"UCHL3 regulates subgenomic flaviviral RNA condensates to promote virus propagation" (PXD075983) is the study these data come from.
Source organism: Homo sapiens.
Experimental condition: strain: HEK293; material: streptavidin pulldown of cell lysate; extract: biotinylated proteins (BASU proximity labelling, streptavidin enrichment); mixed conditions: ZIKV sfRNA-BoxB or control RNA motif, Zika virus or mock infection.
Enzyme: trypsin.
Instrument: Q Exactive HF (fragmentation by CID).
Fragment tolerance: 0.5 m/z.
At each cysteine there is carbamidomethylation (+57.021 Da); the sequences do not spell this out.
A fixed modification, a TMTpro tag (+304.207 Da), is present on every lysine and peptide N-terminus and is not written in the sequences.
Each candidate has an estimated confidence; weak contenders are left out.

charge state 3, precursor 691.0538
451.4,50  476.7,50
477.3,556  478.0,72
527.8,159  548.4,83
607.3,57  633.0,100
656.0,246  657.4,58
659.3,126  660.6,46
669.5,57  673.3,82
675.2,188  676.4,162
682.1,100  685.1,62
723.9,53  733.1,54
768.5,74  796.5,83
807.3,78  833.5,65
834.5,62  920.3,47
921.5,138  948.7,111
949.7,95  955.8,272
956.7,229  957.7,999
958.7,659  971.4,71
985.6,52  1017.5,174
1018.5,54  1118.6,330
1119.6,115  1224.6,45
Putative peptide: TKDTPLSLACSGGR 99%
Modifications: only the fixed ones; Theoretical neutral mass: 2070.1389 Da; Precursor error: +0.3 ppm; Bond coverage: 6 of 13; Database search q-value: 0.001; Precursor neutral mass: 2070.140 Da; Order taken from the database: K2-D3, P5-L6, S7-L8, C10-R14
Peak assignments: 477.3 (b3++) | 527.8 (b4++) | 607.3 (y6) | 633.0 (b6++) | 685.1 (precursor-H2O+++) | 723.9 (b8-H2O++) | 733.1 (b8++) | 768.5 (b9++) | 807.3 (y8) | 833.5 (y13++) | 1017.5 (y10) | 1018.5 (y10 M+1) | 1118.6 (y11) | 1119.6 (y11 M+1)